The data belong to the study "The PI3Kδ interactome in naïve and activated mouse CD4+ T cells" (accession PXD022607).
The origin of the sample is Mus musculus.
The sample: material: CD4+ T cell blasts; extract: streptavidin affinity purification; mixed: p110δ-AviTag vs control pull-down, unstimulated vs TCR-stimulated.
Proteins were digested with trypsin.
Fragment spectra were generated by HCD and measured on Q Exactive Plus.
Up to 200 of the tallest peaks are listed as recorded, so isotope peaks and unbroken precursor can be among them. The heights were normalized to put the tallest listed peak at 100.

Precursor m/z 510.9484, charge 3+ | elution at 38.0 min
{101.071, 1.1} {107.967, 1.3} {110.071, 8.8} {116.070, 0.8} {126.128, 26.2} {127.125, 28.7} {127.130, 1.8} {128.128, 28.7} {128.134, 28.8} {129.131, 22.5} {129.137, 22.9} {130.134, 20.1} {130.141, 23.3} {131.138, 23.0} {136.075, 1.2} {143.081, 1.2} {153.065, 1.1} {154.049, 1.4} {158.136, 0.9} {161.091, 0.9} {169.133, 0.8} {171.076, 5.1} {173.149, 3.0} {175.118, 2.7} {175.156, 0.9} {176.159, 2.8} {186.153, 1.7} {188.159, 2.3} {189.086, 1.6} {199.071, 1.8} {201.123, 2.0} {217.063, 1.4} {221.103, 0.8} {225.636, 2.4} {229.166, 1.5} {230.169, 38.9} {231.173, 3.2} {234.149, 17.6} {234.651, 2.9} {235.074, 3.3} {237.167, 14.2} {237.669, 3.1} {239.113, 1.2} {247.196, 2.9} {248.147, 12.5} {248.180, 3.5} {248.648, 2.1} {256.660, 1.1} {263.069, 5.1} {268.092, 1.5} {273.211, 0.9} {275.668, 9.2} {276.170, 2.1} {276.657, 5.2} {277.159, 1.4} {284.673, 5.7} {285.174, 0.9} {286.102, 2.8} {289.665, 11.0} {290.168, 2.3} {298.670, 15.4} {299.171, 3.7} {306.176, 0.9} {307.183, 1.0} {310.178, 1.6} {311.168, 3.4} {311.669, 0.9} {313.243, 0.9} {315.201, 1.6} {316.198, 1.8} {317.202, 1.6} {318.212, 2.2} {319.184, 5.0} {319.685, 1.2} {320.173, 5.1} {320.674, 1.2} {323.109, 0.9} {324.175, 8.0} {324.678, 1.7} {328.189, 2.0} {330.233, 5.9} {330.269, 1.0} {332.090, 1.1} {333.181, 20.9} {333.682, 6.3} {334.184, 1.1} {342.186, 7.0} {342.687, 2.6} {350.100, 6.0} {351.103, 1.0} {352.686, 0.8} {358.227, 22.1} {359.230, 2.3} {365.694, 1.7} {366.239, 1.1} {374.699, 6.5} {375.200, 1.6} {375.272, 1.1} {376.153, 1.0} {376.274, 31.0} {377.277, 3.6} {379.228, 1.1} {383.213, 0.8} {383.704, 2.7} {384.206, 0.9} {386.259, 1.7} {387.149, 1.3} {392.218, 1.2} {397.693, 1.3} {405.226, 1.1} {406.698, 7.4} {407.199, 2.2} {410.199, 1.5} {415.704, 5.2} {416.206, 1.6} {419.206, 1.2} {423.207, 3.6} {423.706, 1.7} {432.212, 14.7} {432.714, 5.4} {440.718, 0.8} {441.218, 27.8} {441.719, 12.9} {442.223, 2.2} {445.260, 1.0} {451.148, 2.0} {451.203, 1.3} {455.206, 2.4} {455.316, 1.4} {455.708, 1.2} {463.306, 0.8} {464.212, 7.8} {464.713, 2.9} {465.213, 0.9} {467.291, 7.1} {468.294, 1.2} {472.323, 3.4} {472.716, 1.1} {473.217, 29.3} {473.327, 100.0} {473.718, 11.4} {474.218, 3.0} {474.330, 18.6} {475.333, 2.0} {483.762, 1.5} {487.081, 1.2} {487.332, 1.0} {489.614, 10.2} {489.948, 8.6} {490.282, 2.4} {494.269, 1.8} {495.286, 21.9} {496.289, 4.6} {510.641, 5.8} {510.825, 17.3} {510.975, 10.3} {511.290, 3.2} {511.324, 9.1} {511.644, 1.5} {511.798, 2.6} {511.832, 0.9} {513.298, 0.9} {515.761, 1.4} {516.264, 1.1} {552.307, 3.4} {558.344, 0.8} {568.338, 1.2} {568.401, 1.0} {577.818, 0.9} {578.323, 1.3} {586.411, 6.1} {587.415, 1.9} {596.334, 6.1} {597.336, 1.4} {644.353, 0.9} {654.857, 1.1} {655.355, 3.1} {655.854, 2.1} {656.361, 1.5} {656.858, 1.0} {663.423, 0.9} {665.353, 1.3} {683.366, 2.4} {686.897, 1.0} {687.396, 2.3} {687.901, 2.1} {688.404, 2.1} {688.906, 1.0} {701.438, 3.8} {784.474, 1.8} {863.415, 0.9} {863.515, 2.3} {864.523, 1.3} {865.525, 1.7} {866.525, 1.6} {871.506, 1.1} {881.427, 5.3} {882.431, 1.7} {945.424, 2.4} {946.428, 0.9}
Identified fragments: 376.274 = y1 +K(tmt), 473.327 = y2 +P, 237.167 = y2^2, 586.411 = y3 +L, 701.438 = y4 +D, 358.227 = b1 +(tmt)-Q, 495.286 = b2 +H, 248.147 = b2^2, 596.334 = b3 +T, 298.670 = b3^2, 683.366 = b4 +S, 342.186 = b4^2, 415.704 = b5^2 +M(ox), 945.424 = b6 +D, 473.217 = b6^2, 455.316 = y2-H2O, 568.401 = y3-H2O, 784.474 = y5-CH4SO, 871.506 = y6-CH4SO, 578.323 = b3-H2O, 289.665 = b3-H2O^2, 665.353 = b4-H2O, 333.181 = b4-H2O^2, 406.698 = b5-H2O^2, 881.427 = b6-CH4SO, 464.212 = b6-H2O^2, 330.233 = a1, 467.291 = a2, 568.338 = a3, 489.614 = prec-CH4SO^3, 161.091 = int TS-CO, 171.076 = int TS-H2O, 189.086 = int TS, 217.063 = int SM(ox)-H2O, 221.103 = int HT-H2O, 235.074 = int SM(ox), 239.113 = int HT, 263.069 = int M(ox)D, 332.090 = int SM(ox)D-H2O, 350.100 = int SM(ox)D, 376.153 = int M(ox)DL, 451.148 = int TSM(ox)D, 101.071 = immonium Q, 110.071 = immonium H, 230.169 = whole tag, 126.128 = tag reporter, 127.125 = tag reporter, 127.130 = tag reporter, 128.128 = tag reporter, 128.134 = tag reporter, 129.131 = tag reporter, 129.137 = tag reporter, 130.134 = tag reporter, 130.141 = tag reporter, 131.138 = tag reporter, 231.173 = whole tag M+1, 237.669 = y2^2 M+1, 248.648 = b2^2 M+1, 290.168 = b3-H2O^2 M+1, 299.171 = b3^2 M+1, 333.682 = b4-H2O^2 M+1, 334.184 = b4-H2O^2 M+2, 342.687 = b4^2 M+1, 351.103 = int SM(ox)D M+1, 359.230 = b1 M+1, 377.277 = y1 M+1, 407.199 = b5-H2O^2 M+1, 416.206 = b5^2 M+1, 464.713 = b6-H2O^2 M+1, 465.213 = b6-H2O^2 M+2, 468.294 = a2 M+1, 473.718 = b6^2 M+1, 474.218 = b6^2 M+2, 474.330 = y2 M+1, 475.333 = y2 M+2, 489.948 = prec-CH4SO^3 M+1, 490.282 = prec-CH4SO^3 M+2, 496.289 = b2 M+1, 587.415 = y3 M+1, 597.336 = b3 M+1, 882.431 = b6-CH4SO M+1, 946.428 = b6 M+1
Best match: (tmt)-QHTSM(ox)DLPK(tmt)
How sure: 99%
Calculated monoisotopic mass: 1529.8278 Da; Mass error: -2.9 ppm; Matched intensity: 70%; Cleavages seen: 8 of 8; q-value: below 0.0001; From protein: RNA-binding protein 10 (Rbm10, Q99KG3); Location: 707-715; Organism: Mus musculus; Order not fixed by the main ion series: none